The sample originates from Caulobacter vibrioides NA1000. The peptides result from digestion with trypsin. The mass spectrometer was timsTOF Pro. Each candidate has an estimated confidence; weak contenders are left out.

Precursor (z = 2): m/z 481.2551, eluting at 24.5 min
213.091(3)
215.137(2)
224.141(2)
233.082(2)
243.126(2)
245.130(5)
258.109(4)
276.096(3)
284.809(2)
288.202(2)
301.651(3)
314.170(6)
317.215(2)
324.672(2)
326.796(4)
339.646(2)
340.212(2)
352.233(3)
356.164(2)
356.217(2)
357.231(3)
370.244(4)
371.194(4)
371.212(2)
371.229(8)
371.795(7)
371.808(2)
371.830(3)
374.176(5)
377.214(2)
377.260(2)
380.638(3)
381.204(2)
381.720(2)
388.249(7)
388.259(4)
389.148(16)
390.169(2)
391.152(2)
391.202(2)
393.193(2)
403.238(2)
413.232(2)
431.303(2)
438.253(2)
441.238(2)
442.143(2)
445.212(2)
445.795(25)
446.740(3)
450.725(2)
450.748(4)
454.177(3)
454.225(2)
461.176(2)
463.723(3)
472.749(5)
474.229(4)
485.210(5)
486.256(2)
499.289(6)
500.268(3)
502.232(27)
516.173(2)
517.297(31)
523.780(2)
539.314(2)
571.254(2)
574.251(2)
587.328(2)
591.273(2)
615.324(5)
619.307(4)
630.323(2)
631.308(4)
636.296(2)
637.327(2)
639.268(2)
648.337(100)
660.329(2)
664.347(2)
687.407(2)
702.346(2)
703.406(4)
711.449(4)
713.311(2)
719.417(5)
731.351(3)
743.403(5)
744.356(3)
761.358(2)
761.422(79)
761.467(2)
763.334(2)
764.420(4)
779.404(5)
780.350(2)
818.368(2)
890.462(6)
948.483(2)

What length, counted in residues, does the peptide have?
Residue count: 8.

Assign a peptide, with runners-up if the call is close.
AEIMEQIK
Conf.: 99%

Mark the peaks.
IM internal = 245.130; EQ internal = 258.109; b3 = 314.170; y5²⁺ = 324.672; EIM-H2O internal = 356.164; y3-H2O = 370.244; EQI internal = 371.194; y3-NH3 = 371.229; EIM internal = 374.176; y3 = 388.259; MEQ internal = 389.148; b4 = 445.212; y4-H2O = 499.289; y4-NH3 = 500.268; IMEQ internal = 502.232; y4 = 517.297; b5 = 574.251; y5-H2O = 630.323; y5-NH3 = 631.308; y5 = 648.337; y6-H2O = 743.403; y6 = 761.422; y7 = 890.462

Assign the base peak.
m/z 648.337 is identified as y5, representing the last 5 residues (MEQIK), charge 1+.

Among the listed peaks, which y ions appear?
y3, y4, y5, y6 and y7.